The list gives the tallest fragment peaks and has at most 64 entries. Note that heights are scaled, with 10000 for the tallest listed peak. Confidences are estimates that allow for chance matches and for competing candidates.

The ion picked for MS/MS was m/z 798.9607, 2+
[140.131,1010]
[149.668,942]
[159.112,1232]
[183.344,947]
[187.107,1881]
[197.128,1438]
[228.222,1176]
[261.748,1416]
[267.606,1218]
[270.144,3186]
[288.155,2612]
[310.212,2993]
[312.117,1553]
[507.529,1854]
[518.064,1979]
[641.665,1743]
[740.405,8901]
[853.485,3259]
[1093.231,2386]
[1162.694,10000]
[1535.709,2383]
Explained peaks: {"y7": 740.41, "y8 +L": 853.49, "y11 +PVL": 1162.69, "b2 +SV": 187.11, "b3 +T": 288.16, "b3-H2O": 270.14, "a2": 159.11, "internal PV": 197.13, "internal PVL": 310.21}
Top hit: SVTFPVLLPIPGSNR (prob. 90%)
Monoisotopic mass: 1595.9035 Da
Error: +2.1 ppm
Backbone bonds with an ion: 5 of 14
Residues the ladder does not order: S1-V2, P5-L7, P9-R15

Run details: The sample material stems from Mus musculus. The sample: strain: B16F10; material: cells; genotype: stable expression of TurboID-MFN2; extract: streptavidin pull-down of biotinylated proteins. Protein cleavage by trypsin. Fragmentation was carried out by HCD, with Q Exactive as the instrument.